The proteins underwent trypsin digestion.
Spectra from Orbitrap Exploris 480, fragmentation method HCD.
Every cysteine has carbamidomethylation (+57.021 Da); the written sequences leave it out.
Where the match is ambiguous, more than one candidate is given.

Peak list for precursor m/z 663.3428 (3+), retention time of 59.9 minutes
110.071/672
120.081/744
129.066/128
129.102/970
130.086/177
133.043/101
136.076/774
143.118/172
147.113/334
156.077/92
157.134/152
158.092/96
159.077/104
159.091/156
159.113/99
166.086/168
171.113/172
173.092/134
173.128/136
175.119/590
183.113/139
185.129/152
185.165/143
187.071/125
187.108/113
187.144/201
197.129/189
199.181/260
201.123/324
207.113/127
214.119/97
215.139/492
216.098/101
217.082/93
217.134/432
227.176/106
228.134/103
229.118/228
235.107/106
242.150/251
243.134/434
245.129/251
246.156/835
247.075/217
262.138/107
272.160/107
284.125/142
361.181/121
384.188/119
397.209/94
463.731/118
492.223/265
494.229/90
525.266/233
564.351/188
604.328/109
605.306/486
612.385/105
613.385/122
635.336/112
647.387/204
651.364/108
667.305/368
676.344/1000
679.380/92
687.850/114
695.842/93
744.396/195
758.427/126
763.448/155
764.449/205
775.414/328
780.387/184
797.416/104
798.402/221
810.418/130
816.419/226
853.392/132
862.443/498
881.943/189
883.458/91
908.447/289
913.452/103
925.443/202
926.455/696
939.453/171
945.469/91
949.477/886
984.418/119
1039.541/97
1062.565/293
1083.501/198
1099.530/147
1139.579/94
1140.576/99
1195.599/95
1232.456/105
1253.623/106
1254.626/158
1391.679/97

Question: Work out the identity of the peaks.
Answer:
| m/z | ion |
|---|---|
| 158.092 | y1-NH3 |
| 159.077 | a2 |
| 175.119 | y1 |
| 187.071 | b2 |
| 246.156 | y2 |
| 284.125 | PGE internal |
| 361.181 | y3 |
| 384.188 | b4-H2O |
| 397.209 | PGEL internal |
| 463.731 | b9++ |
| 492.223 | y4 |
| 525.266 | PGELQ internal |
| 605.306 | y5 |
| 667.305 | b7-H2O |
| 676.344 | y6 |
| 775.414 | y7 |
| 780.387 | b8-H2O |
| 798.402 | b8 |
| 862.443 | y8 |
| 908.447 | b9-H2O |
| 926.455 | b9 |
| 949.477 | y9 |
| 1039.541 | b10 |
| 1062.565 | y10 |
| 1195.599 | b12-H2O |

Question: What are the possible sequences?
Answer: EGSKPGELQISSVALMDAR
Assignment confidence: high, 99%

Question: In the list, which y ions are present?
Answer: y1, y2, y3, y4, y5, y6, y7, y8, y9 and y10.